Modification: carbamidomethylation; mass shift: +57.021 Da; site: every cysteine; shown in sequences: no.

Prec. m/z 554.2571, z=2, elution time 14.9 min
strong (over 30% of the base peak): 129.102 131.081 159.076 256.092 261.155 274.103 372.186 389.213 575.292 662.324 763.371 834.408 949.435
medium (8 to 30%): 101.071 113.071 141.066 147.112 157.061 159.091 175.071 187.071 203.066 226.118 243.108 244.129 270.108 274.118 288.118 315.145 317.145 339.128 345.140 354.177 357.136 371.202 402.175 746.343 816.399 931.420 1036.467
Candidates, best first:
1) ASDATSWQNK (confidence 0.99)
PTMs: none; Intensity explained: 94%; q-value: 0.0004; Protein match: Major antigen-like (LOC116302485, A0A6P8ILG1); Residues: 2423-2432; Neutral mass: 1106.500 Da; Termini: one end was not made by the enzyme; Order not fixed by the main ion series: none
Interpreted peaks: y(1) 147.112; y(2) 261.155; y(3) 389.213; y(4) 575.292; y(5) 662.324; y(6) 763.371; y(7) 834.408; y(8) 949.435; y(9) 1036.467; b(2) 159.076; b(3) 274.103; b(4) 345.140; y(1)-H2O 129.102; y(2)-NH3 244.129; y(3)-H2O 371.202; y(3)-NH3 372.186; y(6)-NH3 746.343; y(7)-H2O 816.399; y(8)-H2O 931.420; b(2)-H2O 141.066; b(3)-H2O 256.092; a(2) 131.081; a(4) 317.145; int(SD-CO) 175.071; int(DA) 187.071; int(SD) 203.066; int(QN) 243.108; int(DAT-H2O) 270.108; int(SW) 274.118; int(DAT) 288.118; int(WQ) 315.145; int(SWQ) 402.175; Imm-Q 101.071; Imm-W 159.091

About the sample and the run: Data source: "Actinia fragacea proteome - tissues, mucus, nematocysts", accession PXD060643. Sample source (organism): Actinia fragacea. The sample: extract: SDT buffer protein extract, trypsin digest. Proteolysis was carried out with trypsin. Instrument | Q Exactive HF.